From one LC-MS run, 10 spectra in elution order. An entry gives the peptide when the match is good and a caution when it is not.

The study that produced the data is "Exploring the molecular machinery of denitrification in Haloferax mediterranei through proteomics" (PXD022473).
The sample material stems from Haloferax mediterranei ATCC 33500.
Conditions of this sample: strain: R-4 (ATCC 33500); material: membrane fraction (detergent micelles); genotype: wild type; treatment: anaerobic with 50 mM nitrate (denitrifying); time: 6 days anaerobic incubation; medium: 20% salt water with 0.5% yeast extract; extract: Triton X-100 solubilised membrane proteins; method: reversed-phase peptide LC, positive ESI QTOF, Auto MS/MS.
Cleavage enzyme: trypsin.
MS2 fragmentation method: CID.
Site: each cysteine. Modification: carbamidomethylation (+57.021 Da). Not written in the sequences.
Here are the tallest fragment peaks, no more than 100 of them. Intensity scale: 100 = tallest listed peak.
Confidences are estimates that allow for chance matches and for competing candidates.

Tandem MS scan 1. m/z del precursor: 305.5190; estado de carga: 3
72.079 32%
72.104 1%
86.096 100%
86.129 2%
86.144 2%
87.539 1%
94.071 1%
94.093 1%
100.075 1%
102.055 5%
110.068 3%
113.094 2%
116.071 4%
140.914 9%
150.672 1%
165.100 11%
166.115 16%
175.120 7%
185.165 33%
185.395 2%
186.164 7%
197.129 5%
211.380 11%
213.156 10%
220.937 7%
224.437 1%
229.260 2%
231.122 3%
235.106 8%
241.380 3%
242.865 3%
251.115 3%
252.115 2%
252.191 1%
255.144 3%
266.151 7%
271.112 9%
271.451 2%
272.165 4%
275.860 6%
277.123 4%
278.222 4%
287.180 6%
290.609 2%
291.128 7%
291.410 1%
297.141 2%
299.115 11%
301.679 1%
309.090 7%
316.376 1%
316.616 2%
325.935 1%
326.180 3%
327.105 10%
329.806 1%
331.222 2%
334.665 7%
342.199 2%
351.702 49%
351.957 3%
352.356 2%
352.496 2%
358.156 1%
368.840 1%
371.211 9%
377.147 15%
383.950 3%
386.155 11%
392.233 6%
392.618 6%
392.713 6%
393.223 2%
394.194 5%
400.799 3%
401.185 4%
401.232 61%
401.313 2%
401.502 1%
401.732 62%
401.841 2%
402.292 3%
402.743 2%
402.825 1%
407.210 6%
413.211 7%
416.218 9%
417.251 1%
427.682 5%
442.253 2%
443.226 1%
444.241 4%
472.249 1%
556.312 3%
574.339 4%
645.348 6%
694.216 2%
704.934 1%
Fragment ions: 72.079 = Imm-V; 86.096 = Imm-L/I; 102.055 = Imm-E; 166.115 = y2^2; 175.120 = y1; 185.165 = a2; 213.156 = b2; 287.180 = y4^2; 331.222 = y2; 342.199 = b3; 351.702 = y5^2; 392.233 = y6-H2O^2; 392.713 = y6-NH3^2; 401.232 = y6^2; 401.732 = y6^2 13C; 442.253 = y3-H2O; 556.312 = y4-NH3
Likeliest peptide: LVELERR
Confidence in the match: 0.80

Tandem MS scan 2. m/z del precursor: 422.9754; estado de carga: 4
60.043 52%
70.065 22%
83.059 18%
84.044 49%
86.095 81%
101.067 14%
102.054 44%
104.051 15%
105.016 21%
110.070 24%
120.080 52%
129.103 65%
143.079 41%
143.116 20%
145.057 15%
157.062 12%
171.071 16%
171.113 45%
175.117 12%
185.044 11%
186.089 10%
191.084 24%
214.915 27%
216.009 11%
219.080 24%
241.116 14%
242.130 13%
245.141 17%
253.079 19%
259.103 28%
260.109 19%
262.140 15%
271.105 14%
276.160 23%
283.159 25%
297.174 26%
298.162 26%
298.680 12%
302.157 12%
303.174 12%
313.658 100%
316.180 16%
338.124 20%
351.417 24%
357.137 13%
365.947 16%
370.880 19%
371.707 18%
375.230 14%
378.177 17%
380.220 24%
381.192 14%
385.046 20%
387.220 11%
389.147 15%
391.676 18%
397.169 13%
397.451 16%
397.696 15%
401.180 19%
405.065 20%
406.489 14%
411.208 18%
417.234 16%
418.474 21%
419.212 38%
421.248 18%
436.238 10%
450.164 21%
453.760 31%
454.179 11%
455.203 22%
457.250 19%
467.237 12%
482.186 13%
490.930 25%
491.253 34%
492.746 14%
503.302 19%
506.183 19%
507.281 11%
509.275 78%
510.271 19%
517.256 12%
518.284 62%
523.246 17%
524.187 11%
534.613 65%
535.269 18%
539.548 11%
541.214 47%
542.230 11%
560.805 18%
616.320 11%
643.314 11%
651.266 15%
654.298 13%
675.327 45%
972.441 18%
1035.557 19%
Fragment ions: 60.043 = a1; 84.044 = Imm-E-H2O; 86.095 = Imm-L/I; 102.054 = Imm-E; 104.051 = Imm-M; 110.070 = Imm-H; 120.080 = Imm-F; 175.117 = y1; 191.084 = a2; 219.080 = b2; 338.124 = b3-H2O; 371.707 = y6-NH3^2; 375.230 = y3; 380.220 = y6^2; 418.474 = precursor-H2O^4; 453.760 = y7^2; 490.930 = y12^3; 503.302 = y4; 509.275 = y8-H2O^2; 518.284 = y8^2; 524.187 = b5-NH3; 534.613 = y13^3; 541.214 = b5; 654.298 = b6; 1035.557 = y8
Likeliest peptide: SMHQGIEFQKQVTR
Confidence in the match: 0.90
Modifications: none; Explained intensity: 36%; Bond coverage: 9 of 13; Protein: PHA granule-associated protein PhaP (phaP, I3R9Z2)

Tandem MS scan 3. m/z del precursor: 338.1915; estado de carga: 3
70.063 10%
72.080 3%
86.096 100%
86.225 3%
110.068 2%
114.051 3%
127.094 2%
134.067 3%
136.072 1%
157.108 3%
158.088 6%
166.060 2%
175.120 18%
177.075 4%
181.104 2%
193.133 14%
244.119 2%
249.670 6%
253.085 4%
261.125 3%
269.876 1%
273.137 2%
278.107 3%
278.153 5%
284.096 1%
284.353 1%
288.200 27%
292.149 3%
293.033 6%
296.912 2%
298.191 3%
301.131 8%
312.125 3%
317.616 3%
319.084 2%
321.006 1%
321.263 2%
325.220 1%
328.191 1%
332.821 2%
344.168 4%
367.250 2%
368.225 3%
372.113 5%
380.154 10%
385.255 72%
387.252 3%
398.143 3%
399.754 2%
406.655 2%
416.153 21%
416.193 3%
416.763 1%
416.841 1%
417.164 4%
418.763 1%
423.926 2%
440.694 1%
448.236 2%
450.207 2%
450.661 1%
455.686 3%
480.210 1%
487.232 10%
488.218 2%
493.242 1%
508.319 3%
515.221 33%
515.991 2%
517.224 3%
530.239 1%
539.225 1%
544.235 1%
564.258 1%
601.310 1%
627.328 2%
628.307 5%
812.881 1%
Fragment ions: 70.063 = Imm-P; 72.080 = Imm-V; 86.096 = Imm-L/I; 157.108 = y1-H2O; 175.120 = y1; 193.133 = y3^2; 249.670 = y4^2; 273.137 = a2; 288.200 = y2; 301.131 = b2; 368.225 = y3-NH3; 385.255 = y3; 398.143 = b3-H2O; 416.153 = b3; 487.232 = a4; 515.221 = b4; 628.307 = b5
Likeliest peptide: YHDVLPLR
Confidence in the match: 0.99
Modifications: none; Explained intensity: 69%; Bond coverage: 6 of 7; Protein: 2,3,4,5-tetrahydropyridine-2,6-carboxylate N-succinyltransferase (dapD, I3R3L3)

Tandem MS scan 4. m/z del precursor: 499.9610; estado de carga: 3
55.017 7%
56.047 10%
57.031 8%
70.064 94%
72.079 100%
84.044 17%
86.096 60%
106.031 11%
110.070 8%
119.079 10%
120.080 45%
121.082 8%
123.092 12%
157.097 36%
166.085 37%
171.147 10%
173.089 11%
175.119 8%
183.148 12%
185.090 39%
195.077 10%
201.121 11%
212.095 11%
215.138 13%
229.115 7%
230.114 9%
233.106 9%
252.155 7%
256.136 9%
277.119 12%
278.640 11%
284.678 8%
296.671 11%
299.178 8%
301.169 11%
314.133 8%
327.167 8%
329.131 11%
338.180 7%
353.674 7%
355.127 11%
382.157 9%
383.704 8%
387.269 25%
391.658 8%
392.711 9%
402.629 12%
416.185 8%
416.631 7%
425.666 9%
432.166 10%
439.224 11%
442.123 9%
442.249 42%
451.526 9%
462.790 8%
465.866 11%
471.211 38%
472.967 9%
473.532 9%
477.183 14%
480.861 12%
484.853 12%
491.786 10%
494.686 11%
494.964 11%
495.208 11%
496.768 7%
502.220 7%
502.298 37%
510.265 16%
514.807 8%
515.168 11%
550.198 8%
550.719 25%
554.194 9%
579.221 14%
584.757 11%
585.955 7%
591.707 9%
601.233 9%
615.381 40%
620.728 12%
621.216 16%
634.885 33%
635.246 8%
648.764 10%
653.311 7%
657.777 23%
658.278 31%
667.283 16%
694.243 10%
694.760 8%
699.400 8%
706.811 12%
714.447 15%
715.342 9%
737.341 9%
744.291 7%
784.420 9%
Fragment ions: 70.064 = Imm-P; 72.079 = Imm-V; 84.044 = Imm-E-H2O; 86.096 = Imm-L/I; 175.119 = y1; 230.114 = b2; 284.678 = b5^2; 314.133 = internal PSE; 383.704 = b7-H2O^2; 387.269 = y3; 392.711 = b7^2; 442.249 = b8^2; 502.298 = y4; 615.381 = y5; 634.885 = y11^2; 714.447 = y6; 784.420 = b7
Likeliest peptide: TQKLPSEVLDLVR
Confidence in the match: 0.99
Modifications: none; Explained intensity: 34%; Bond coverage: 7 of 12; Protein: ABC-type iron(III) transport system,substrate-binding protein (sfuA, I3R5I9)

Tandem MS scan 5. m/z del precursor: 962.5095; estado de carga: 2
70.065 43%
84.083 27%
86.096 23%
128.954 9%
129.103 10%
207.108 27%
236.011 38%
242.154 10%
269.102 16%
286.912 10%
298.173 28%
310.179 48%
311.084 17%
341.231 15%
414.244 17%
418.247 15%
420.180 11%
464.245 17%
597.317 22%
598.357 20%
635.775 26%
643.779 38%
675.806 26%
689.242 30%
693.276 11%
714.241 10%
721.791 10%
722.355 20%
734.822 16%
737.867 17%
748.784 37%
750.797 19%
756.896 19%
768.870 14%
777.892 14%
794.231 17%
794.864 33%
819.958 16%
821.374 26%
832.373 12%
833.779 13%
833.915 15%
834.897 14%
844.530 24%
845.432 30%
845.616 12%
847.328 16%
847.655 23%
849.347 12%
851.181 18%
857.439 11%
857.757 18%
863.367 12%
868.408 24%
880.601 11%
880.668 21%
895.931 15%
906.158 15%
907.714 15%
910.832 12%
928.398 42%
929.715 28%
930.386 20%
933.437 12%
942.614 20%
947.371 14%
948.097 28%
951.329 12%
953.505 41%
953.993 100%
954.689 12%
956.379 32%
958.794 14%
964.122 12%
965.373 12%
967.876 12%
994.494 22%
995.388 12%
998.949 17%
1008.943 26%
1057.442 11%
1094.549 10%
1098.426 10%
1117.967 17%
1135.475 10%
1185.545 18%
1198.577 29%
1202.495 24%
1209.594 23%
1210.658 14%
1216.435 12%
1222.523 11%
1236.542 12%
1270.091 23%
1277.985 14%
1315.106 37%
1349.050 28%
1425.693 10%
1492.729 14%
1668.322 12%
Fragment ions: 86.096 = Imm-L/I; 129.103 = y1-H2O; 310.179 = y2; 598.357 = b5; 768.870 = y13-NH3^2; 833.915 = y14^2; 953.505 = precursor-H2O^2; 953.993 = precursor-NH3^2; 994.494 = y8; 1198.577 = y10; 1425.693 = y12
Likeliest peptide: EKLQVQGFYDVLGHYK
Confidence in the match: 0.85
Modifications: none; Explained intensity: 17%; Bond coverage: 6 of 15; Protein: HEAT repeat domain-containing protein (HFX_1018, I3R3C6)

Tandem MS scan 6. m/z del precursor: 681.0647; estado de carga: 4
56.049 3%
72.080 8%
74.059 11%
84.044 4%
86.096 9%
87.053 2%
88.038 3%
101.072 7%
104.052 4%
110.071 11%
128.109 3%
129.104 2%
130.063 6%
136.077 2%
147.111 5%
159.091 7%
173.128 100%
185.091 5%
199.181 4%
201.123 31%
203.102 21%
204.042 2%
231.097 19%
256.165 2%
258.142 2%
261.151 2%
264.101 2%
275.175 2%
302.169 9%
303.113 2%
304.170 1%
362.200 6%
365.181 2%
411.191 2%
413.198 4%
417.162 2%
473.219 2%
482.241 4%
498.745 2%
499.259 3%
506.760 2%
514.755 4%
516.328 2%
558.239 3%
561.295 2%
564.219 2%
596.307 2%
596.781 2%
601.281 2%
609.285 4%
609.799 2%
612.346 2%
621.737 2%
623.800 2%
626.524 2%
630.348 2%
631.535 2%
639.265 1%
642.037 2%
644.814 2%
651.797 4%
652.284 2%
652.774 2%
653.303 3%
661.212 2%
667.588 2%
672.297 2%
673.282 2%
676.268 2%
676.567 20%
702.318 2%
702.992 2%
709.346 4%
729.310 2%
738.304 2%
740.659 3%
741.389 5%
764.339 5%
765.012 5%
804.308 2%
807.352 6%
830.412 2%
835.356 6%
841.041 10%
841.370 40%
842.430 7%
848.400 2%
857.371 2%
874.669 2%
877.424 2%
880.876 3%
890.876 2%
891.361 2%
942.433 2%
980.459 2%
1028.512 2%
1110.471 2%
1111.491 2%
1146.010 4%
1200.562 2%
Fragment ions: 72.080 = Imm-V; 74.059 = y1^2; 84.044 = Imm-E-H2O; 86.096 = Imm-L/I; 88.038 = Imm-D; 104.052 = Imm-M; 110.071 = Imm-H; 147.111 = y1; 159.091 = Imm-W; 173.128 = a2; 201.123 = b2; 203.102 = internal TE-CO; 231.097 = internal TE; 258.142 = internal LSG; 261.151 = y2; 302.169 = b3; 362.200 = y3; 413.198 = b4-H2O; 417.162 = internal TEAD; 482.241 = y4-NH3; 499.259 = y4; 514.755 = y8^2; 612.346 = y5; 652.284 = b12-H2O^2; 653.303 = y17^3; 676.567 = precursor-H2O^4; 702.318 = y18^3; 740.659 = y19^3; 741.389 = y6; 764.339 = b7; 807.352 = y21^3; 841.041 = y22^3; 842.430 = y7; 848.400 = y15^2; 1028.512 = y8; 1110.471 = y19^2; 1146.010 = y20^2; 1200.562 = y10
Likeliest peptide: TVTEADFMMHSALSGDWTELHTNK
Confidence in the match: 0.99
Modifications: none; Explained intensity: 65%; Bond coverage: 16 of 23; Protein: Monoamine oxidase (maoC2, I3RB72)

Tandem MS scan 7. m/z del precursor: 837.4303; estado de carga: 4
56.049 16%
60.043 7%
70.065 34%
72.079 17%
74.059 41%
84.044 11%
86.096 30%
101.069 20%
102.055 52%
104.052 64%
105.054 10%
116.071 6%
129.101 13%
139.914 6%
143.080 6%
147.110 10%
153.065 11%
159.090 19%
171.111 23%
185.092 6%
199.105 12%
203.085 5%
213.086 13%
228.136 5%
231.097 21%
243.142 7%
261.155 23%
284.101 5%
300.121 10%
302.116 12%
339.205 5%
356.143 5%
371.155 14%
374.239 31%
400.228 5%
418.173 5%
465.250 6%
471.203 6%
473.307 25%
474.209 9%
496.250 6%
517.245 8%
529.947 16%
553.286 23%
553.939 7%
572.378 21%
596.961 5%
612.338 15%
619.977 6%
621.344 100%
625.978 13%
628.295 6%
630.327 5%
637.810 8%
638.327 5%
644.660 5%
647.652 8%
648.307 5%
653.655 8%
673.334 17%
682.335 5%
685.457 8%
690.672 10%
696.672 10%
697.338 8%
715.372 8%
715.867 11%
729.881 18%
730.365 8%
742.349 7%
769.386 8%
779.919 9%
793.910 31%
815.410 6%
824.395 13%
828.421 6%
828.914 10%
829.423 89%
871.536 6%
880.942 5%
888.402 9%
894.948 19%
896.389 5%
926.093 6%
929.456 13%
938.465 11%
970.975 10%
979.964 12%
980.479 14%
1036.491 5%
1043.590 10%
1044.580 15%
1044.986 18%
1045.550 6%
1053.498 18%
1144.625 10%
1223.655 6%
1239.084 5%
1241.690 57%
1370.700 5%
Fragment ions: 60.043 = Imm-S; 70.065 = Imm-P; 72.079 = Imm-V; 74.059 = y1^2; 84.044 = Imm-E-H2O; 86.096 = Imm-L/I; 102.055 = Imm-E; 104.052 = Imm-M; 105.054 = Imm-M 13C; 129.101 = y1-H2O; 147.110 = y1; 159.090 = Imm-W; 171.111 = internal PT-CO; 199.105 = internal PT; 203.085 = internal AM; 213.086 = internal TE-H2O; 228.136 = internal LN; 231.097 = internal TE; 261.155 = y2; 302.116 = internal DW; 371.155 = internal PTGD; 374.239 = y3; 418.173 = internal QAMS; 465.250 = b4; 473.307 = y4; 517.245 = b9^2; 553.286 = b15^3; 572.378 = y5; 596.961 = b16^3; 612.338 = y11-H2O^2; 621.344 = y11^2; 625.978 = b17^3; 637.810 = b11^2; 673.334 = b12^2; 685.457 = y6; 729.881 = b13^2; 742.349 = b6; 779.919 = y14^2; 793.910 = b14^2; 829.423 = b15^2; 871.536 = y7; 880.942 = y16^2; 894.948 = b16^2; 929.456 = b17-H2O^2; 938.465 = b17^2; 979.964 = b18-H2O^2; 980.479 = b18-NH3^2; 1043.590 = y9; 1044.986 = b19-NH3^2; 1053.498 = b19^2; 1144.625 = y10; 1223.655 = y11-H2O; 1241.690 = y11
Likeliest peptide: IDVHYNPGHIQAIQAMSTEPTGDWLVVLNK
Confidence in the match: 0.99
Modifications: none; Explained intensity: 75%; Bond coverage: 20 of 29; Protein: Nitrous-oxide reductase (nosZ, I3R9L6)

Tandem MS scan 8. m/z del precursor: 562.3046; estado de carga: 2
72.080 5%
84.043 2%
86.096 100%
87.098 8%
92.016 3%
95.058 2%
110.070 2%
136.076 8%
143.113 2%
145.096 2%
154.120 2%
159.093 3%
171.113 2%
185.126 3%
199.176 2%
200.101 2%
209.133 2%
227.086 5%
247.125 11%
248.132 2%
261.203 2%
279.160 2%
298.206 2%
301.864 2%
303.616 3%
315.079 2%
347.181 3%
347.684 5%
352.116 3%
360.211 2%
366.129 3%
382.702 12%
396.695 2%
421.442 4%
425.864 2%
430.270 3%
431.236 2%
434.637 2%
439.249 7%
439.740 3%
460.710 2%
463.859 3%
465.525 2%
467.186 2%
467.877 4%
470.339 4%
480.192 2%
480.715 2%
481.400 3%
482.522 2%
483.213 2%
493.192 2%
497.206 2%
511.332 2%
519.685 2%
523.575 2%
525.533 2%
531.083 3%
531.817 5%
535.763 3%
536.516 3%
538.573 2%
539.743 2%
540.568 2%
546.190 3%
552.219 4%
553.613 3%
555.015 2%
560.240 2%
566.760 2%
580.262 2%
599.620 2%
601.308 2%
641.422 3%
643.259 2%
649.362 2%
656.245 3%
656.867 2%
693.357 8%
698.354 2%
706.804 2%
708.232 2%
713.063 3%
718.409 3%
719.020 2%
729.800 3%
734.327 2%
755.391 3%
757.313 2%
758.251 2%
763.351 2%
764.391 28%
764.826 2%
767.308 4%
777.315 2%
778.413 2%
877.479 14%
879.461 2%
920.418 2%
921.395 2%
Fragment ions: 72.080 = Imm-V; 86.096 = Imm-L/I; 87.098 = Imm-L/I 13C; 110.070 = Imm-H; 185.126 = internal LA; 247.125 = y2; 347.181 = b6^2; 360.211 = y3; 382.702 = b7^2; 439.249 = b8^2; 467.186 = b4; 580.262 = b5; 693.357 = b6; 764.391 = b7; 877.479 = b8
Likeliest peptide: HVDDLLALLD
Confidence in the match: 0.90
Modifications: none; Explained intensity: 50%; Bond coverage: 5 of 9; Protein: 2-methylcitrate dehydratase (prpD, I3R9U2)

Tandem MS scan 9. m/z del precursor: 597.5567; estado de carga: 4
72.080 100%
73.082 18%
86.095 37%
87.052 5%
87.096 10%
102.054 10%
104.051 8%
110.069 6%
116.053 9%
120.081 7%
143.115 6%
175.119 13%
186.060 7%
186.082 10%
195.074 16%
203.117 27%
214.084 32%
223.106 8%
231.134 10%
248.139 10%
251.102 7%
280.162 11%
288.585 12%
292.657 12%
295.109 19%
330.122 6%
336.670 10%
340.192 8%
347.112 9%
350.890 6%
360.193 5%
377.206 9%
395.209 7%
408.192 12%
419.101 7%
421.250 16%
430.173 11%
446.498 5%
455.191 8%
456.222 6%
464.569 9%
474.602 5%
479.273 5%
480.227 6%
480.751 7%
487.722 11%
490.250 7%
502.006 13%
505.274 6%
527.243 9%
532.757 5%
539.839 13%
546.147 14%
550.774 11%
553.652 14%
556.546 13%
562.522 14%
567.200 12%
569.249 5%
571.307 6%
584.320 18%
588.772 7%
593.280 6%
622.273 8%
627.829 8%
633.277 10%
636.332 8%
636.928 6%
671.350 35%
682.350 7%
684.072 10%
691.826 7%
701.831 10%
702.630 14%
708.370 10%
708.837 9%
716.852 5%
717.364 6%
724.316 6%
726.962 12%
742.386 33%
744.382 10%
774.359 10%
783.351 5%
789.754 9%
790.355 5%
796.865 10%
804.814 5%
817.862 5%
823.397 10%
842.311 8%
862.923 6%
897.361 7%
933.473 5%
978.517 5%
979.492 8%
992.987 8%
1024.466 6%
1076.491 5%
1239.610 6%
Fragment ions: 72.080 = Imm-V; 73.082 = Imm-V 13C; 86.095 = Imm-L/I; 102.054 = Imm-E; 104.051 = Imm-M; 120.081 = Imm-F; 175.119 = y1; 295.109 = b2; 360.193 = internal M(ox)LV; 408.192 = b3; 421.250 = y3; 480.751 = b8-H2O^2; 527.243 = y9-NH3^2; 584.320 = y4; 671.350 = y5; 716.852 = b12^2; 742.386 = y6; 823.397 = b14^2
Likeliest peptide: FM(ox)LVDDKLPELDNVASYVFR
Confidence in the match: 0.90
Modifications: oxidation on M2; Explained intensity: 33%; Bond coverage: 8 of 19; Protein: ABC transporter (HFX_1477, I3R4M5)

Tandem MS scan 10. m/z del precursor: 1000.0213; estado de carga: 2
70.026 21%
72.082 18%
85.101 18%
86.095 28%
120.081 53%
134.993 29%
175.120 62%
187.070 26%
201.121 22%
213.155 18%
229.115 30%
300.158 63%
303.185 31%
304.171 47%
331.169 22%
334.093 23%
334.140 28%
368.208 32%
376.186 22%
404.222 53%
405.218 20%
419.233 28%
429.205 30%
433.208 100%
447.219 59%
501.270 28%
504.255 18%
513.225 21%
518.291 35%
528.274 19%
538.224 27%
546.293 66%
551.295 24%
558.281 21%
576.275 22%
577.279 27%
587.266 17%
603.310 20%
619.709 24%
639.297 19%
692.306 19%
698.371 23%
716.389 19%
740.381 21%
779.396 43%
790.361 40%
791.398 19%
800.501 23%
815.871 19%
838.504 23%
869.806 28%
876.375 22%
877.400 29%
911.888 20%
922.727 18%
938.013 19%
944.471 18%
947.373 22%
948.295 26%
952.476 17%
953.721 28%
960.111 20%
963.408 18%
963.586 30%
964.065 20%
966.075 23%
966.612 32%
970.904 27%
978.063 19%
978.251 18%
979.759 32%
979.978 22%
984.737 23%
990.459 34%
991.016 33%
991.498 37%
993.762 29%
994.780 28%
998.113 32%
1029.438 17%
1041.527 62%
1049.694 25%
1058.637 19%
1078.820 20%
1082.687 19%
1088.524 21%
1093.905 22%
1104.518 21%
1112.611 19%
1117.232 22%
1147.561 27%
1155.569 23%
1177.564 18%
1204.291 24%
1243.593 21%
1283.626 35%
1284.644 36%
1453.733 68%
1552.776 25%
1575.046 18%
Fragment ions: 72.082 = Imm-V; 86.095 = Imm-L/I; 120.081 = Imm-F; 175.120 = y1; 300.158 = b3; 334.140 = internal GEF; 376.186 = internal EFV; 404.222 = y4; 429.205 = b4-H2O; 433.208 = internal GEFV; 447.219 = b4; 518.291 = a5; 528.274 = b5-H2O; 546.293 = b5; 551.295 = y5; 603.310 = b6; 698.371 = b7-H2O; 716.389 = b7; 779.396 = y7; 991.016 = precursor-H2O^2; 991.498 = precursor-NH3^2; 1041.527 = y9; 1104.518 = b10-NH3; 1155.569 = y10; 1283.626 = y11; 1453.733 = y13; 1552.776 = y14
Likeliest peptide: LGEFVGLQNYVDLFTGAR
Confidence in the match: 0.99
Modifications: none; Explained intensity: 38%; Bond coverage: 11 of 17